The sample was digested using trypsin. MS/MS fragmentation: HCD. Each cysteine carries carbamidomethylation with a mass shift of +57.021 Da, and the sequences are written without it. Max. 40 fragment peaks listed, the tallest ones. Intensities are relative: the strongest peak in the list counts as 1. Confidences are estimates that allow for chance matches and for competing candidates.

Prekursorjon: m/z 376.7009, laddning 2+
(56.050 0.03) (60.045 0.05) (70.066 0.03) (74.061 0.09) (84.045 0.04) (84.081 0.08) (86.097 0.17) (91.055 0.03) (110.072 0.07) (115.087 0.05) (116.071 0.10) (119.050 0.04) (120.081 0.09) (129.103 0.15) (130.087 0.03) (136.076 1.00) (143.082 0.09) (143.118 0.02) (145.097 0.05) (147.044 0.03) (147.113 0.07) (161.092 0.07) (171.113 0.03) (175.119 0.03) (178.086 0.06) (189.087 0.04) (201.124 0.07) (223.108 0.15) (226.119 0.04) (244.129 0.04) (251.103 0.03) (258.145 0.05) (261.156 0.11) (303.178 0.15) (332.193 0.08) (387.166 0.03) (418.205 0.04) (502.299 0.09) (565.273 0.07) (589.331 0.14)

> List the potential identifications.
YSGLANK - 0.99

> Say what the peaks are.
immonium Y	136.076
immonium L/I	86.097
y1-18	129.103
a2	223.108
y6	589.331
y2	261.156
y5	502.299
immonium K-17	84.081
y3	332.193
y1	147.113
int(SGL)	258.145
immonium S	60.045
y2-17	244.129
y1-17	130.087
int(GL)	171.113
b2	251.103
int(GL-28)	143.118